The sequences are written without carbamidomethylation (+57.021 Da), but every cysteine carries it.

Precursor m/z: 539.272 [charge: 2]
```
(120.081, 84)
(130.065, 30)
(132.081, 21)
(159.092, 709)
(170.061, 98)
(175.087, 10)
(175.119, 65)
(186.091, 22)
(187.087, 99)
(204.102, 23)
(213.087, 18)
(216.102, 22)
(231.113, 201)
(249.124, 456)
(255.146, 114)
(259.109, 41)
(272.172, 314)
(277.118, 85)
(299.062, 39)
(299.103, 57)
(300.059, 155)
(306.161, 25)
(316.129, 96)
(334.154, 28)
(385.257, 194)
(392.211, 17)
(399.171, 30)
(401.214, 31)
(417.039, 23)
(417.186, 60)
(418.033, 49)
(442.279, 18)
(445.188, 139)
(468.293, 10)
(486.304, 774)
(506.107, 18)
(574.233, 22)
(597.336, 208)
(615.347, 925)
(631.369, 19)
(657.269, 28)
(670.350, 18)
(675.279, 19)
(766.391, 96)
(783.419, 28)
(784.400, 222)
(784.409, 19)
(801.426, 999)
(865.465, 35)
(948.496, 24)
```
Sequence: EFWETLPR (very high, 99%)
Calculated mass: 1076.5291 Da
Explained intensity: 82%
Organism: Trichoplusia ni
Assignments: {"imm F": 120.081, "imm W": 159.092, "y1": 175.119, "a2": 249.124, "y2-NH3": 255.146, "b2-H2O": 259.109, "y2": 272.172, "b2": 277.118, "int. FW-CO": 306.161, "int. WE": 316.129, "int. FW": 334.154, "y3": 385.257, "y6-H2O^2+": 392.211, "y6^2+": 401.214, "b3-H2O": 445.188, "y4-H2O": 468.293, "y4": 486.304, "b4-H2O": 574.233, "y5-H2O": 597.336, "y5": 615.347, "b5-H2O": 675.279, "y6-H2O": 783.419, "y6-NH3": 784.400, "y6": 801.426, "y7": 948.496}

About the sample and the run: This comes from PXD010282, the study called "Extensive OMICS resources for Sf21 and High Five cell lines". The study's record names Spodoptera frugiperda and Trichoplusia ni. Recorded for this sample: strain: High Five; material: cells; extract: tryptic peptides, high pH reversed-phase prefractionated; method: MaxQuant Andromeda peak list, HCD FTMS. Protein cleavage by trypsin. These are deconvoluted peaks, so an ion of higher charge, the precursor included, can appear at its 1+ m/z.